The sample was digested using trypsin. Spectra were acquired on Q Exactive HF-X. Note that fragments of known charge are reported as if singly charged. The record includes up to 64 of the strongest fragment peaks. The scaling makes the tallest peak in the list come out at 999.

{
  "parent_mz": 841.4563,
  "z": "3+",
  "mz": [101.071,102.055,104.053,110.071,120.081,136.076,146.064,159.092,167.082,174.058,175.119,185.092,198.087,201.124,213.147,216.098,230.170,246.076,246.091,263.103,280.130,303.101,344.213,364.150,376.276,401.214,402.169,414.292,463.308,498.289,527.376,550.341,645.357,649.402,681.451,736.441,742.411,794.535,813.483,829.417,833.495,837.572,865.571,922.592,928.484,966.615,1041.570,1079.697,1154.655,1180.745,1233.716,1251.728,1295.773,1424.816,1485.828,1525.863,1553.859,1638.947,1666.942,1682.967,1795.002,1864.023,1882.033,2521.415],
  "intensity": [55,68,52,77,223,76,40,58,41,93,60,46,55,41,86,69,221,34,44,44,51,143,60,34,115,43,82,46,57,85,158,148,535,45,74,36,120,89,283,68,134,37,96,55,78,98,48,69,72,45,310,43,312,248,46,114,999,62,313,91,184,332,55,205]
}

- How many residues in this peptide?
  Residue count: 17.

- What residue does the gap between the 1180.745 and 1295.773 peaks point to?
  The match is aspartate (D): gap 115.028, residue mass 115.027.

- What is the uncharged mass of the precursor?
  Multiplying (m/z − 1.00728) by 3 gives a neutral mass of 2521.347 Da.

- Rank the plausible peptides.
  [TMT6plex]-LK[TMT6plex]HELTDEELQSLFTNF [0.99]

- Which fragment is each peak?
  b9 1553.859 | b12-H2O 1864.023 | b10 1666.942 | b7 1295.773 | b8 1424.816 | imm(F) 120.081 | tag ion 230.170 | b11 1795.002 | a9 1525.863 | b4 966.615 | imm(H) 110.071 | b5 1079.697 | int(QS) 216.098 | imm(E) 102.055 | a10 1638.947 | imm(Q) 101.071 | b12 1882.033 | int(QS-H2O) 198.087 | y2 280.130 | b6 1180.745 | y2-NH3 263.103 | int(SL) 201.124 | b3 837.572 | y3-NH3 364.150

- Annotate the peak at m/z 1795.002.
  That peak, m/z 1795.002, is b11: the first 11 residues (LKHELTDEELQ), charge 1+.

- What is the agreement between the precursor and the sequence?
  The mass error is 0.0 ppm, as the calculated m/z is 841.4563.

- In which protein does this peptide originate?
  Afamin (AFM, P43652), residues 557 to 573.